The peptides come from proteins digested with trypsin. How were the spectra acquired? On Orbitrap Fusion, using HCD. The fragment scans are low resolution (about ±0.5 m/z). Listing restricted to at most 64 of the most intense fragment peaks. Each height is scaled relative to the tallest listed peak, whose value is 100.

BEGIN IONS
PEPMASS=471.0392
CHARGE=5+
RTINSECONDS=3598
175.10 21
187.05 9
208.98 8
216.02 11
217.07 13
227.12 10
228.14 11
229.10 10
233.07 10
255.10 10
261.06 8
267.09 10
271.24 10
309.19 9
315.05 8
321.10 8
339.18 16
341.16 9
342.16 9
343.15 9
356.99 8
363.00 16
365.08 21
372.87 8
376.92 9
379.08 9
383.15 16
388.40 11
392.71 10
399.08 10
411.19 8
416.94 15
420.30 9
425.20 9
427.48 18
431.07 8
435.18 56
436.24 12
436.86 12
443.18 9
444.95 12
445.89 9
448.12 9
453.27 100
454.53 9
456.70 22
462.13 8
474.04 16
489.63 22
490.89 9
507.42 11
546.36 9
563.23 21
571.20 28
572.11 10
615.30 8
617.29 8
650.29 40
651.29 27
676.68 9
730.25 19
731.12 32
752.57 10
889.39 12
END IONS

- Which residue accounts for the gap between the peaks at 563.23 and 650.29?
  A residue mass of 87.03, that of serine (S), matches the observed gap of 87.06.

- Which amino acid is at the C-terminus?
  R, arginine.

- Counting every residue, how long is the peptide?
  Peptide length = 20 residues.

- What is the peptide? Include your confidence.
  * INHHLHHPPSSSDEISQFLR (prob. 0.99)

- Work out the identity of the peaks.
  175.10 y_1 | 435.18 y_3 | 563.23 y_4 | 650.29 y_5 | 228.14 b_2 | 365.08 b_3 | 615.30 b_5 | 889.39 b_7 | 730.25 b_13 2+ | 436.24 y_3 isotope

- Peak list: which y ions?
  y1, y3, y4 and y5.

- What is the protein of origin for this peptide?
  Transcription factor SPATULA (SPT, Q9FUA4), residues 35 to 54; number of other genes with the same peptide: 2.

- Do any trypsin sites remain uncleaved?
  Count: 0.